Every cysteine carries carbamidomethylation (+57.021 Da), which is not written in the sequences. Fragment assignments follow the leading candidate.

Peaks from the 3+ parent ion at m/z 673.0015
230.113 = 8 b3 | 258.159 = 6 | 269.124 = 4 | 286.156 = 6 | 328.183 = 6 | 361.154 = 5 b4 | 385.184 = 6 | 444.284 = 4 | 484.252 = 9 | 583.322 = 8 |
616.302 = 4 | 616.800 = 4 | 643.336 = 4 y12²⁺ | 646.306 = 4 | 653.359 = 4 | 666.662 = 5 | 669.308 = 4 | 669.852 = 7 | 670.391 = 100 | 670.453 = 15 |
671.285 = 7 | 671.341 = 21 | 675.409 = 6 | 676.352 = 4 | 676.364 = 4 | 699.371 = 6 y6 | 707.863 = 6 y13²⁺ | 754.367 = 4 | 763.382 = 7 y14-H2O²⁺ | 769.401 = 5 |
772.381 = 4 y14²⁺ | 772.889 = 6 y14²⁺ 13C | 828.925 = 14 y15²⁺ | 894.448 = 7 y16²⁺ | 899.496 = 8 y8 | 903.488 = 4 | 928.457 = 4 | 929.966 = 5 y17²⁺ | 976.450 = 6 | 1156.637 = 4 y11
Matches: {"TGAMLEEESGISLHNSTIK": "99%"}
Elemental formula: C84H141N23O32S
Precursor error: -0.3 ppm
Intensity explained: 24%
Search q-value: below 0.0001
Order not shown by the fragments: T1-G2, S9-I11, S12-L13, H14-K19

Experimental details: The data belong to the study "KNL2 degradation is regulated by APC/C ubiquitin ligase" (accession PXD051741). Sample species: Arabidopsis thaliana. Experimental condition: extract: IgG bead affinity purification, in-gel tryptic digest. The digesting enzyme was trypsin. The instrument in this experiment was maXis.